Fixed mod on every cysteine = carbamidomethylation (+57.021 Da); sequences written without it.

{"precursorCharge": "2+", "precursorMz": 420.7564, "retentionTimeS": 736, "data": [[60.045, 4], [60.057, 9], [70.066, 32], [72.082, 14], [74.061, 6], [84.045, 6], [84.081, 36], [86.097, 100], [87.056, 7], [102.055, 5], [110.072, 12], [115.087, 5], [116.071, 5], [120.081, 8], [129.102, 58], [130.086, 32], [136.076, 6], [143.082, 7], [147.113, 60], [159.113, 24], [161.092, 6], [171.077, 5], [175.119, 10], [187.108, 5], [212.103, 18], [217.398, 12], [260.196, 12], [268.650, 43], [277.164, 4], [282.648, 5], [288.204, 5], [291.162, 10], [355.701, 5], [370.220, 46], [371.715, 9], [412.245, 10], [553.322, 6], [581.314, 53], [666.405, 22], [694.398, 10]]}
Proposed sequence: RVNPNIK (more likely than not, 80%)
Measured neutral mass: 839.498 Da
What each peak is:
70.066,imm(P)
72.082,imm(V)
84.081,imm(K-NH3)
86.097,imm(L/I)
87.056,imm(N)
129.102,y1-H2O
130.086,y1-NH3
147.113,y1
212.103,int. NP
260.196,y2
282.648,b5-NH3^2
291.162,b5^2
370.220,b3
412.245,p-NH3^2
553.322,a5
581.314,b5
666.405,a6
694.398,b6

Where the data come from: The origin of the sample is Giardia duodenalis assemblage B. The sample: strain: WBC6; material: trophozoites; genotype: wild type (untransfected); medium: modified TYI-S-33. Digested with trypsin. Note that the data were acquired on Q Exactive HF with HCD fragmentation.